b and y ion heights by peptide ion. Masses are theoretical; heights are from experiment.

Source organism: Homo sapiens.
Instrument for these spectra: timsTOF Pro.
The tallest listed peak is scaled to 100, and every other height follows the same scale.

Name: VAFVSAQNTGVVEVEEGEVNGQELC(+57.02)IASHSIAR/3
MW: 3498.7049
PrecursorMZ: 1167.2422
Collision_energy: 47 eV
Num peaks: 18
318.181 52 b3
417.250 65 b4
446.272 42 y4
504.282 68 b5
575.319 83 b6
703.377 58 b7
817.420 45 b8
827.920 98 y15^2+
854.484 53 y8
918.468 60 b9
975.489 59 b10
1049.995 68 y19^2+
1074.558 33 b11
1213.584 100 y22^2+
1399.175 18 y26^2+
1463.204 85 y27^2+
1542.239 48 y29^2+
1654.833 44 y15

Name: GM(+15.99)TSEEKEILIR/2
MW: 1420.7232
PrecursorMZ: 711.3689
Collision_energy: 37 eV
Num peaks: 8
393.144 100 b4
643.414 34 y5
771.509 64 y6
900.551 69 y7
1021.451 68 b9
1029.594 56 y8
1116.626 7 y9
1217.674 56 y10

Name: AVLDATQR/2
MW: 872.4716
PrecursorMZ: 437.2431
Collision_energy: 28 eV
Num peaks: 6
404.225 34 y3
475.262 62 y4
571.309 13 b6
590.289 100 y5
699.367 14 b7
703.373 60 y6

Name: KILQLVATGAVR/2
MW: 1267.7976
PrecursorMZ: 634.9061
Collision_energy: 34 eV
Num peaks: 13
345.224 35 y3
355.270 22 b3
483.329 45 b4
503.294 46 y5
574.331 37 y6
596.413 33 b5
673.399 41 y7
695.481 27 b6
766.519 27 b7
786.483 100 y8
914.542 33 y9
1027.626 91 y10
1140.710 39 y11

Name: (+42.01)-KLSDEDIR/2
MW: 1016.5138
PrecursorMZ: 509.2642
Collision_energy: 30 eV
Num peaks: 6
288.203 22 y2
403.230 18 y3
532.273 16 y4
647.299 12 y5
734.332 100 y6
847.416 34 y7

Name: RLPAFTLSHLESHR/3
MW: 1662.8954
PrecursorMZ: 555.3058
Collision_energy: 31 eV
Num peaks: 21
321.172 74 y5^2+
389.701 85 y6^2+
399.210 50 y3
433.217 98 y7^2+
438.282 27 b4
512.290 79 b9^2+
528.253 48 y4
540.283 65 y9^2+
585.351 40 b5
633.354 64 b11^2+
641.337 53 y5
686.398 52 b6
697.862 69 y12^2+
745.399 55 b13^2+
754.404 56 y13^2+
778.395 23 y6
799.482 100 b7
865.427 56 y7
886.515 71 b8
978.512 56 y8
1079.559 28 y9